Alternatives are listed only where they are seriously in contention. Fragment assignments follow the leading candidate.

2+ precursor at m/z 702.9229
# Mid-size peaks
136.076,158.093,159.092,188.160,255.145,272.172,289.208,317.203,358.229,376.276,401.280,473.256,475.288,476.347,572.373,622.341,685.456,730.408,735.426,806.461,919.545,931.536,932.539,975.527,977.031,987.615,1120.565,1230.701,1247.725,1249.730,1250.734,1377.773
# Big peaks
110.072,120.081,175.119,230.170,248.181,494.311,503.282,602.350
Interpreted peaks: 175.119 y(1) | 272.172 y(2) | 358.229 b(1) | 622.341 b(3) | 735.426 b(4) | 806.461 b(5) | 919.545 b(6) | 158.093 y(1)-NH3 | 255.145 y(2)-NH3 | 136.076 immonium Y | 230.170 whole tag
Potential peptides:
#1 [TMT6plex]-QTYIAILTPR | 99%
Formula: C62[13C]4H110N15[15N]O17
Backbone bonds with an ion: 7 of 9
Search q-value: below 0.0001
Precursor neutral mass: 1403.831 Da

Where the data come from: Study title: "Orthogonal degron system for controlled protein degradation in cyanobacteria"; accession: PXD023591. Source species: Synechococcus elongatus PCC 7942 = FACHB-805. Recorded for this sample: strain: PCC 7942; method: TMT labelling, nanoLC-MS/MS Q Exactive HF-X, HCD DDA; mixed conditions: uninduced, 2 h induced, 4 h induced degron system (3 replicates each). Enzymatic digestion was performed using trypsin.